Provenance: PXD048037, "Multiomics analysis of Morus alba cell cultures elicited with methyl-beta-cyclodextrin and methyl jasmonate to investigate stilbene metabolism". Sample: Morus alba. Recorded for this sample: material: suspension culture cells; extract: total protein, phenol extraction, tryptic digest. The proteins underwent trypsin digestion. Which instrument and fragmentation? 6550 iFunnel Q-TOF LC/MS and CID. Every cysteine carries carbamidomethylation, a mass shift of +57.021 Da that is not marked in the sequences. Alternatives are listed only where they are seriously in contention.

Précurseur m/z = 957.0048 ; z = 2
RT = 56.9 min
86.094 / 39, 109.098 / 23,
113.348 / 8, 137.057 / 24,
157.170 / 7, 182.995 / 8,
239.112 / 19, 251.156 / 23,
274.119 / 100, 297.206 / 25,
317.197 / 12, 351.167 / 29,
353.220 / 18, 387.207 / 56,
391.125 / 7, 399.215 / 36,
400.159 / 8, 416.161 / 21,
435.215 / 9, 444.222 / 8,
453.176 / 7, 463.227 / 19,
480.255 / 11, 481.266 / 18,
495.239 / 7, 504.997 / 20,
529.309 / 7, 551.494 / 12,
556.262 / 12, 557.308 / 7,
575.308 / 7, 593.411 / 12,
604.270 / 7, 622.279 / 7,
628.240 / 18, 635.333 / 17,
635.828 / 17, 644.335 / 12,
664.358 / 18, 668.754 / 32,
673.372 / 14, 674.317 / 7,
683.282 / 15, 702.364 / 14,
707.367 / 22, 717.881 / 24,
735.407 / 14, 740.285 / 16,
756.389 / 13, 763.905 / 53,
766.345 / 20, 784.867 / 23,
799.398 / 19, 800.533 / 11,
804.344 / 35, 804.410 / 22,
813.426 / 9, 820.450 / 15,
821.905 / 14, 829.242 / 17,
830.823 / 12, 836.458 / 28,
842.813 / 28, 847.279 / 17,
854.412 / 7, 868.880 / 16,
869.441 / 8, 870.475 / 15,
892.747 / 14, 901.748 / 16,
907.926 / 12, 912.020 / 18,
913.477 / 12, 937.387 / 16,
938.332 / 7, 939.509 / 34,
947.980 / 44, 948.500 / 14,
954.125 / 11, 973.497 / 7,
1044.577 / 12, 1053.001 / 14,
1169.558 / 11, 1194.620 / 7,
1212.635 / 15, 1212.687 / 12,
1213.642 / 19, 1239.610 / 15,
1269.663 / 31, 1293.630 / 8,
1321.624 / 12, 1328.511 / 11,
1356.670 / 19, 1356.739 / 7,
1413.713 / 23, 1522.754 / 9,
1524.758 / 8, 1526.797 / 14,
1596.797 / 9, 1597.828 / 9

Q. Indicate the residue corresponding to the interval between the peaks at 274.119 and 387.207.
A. That is a gap of 113.088, so it matches leucine or isoleucine (L/I) (residue mass 113.084).

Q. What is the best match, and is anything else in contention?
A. {"LCIIGSGPAAHTAAIYAAR": "high"}

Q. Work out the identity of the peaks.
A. 86.094 -> imm(L/I); 274.119 -> b2; 317.197 -> y3; 387.207 -> b3; 444.222 -> internal-CIIG; 463.227 -> y4-NH3; 480.255 -> y4; 557.308 -> b5; 635.333 -> y13 2+; 644.335 -> b6; 707.367 -> y15 2+; 735.407 -> y7; 763.905 -> y16 2+; 820.450 -> y17 2+; 836.458 -> y8; 869.441 -> b9; 947.980 -> parent-H2O 2+; 948.500 -> parent-NH3 2+; 973.497 -> y9; 1044.577 -> y10; 1194.620 -> y12-H2O; 1212.635 -> y12; 1213.642 -> y12 M+1; 1269.663 -> y13; 1356.670 -> y14; 1413.713 -> y15; 1526.797 -> y16; 1596.797 -> b16

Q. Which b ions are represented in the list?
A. b2, b3, b5, b6, b9 and b16.

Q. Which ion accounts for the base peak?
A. For m/z 274.119, the assignment is b2: the first 2 residues (LC), charge 1+.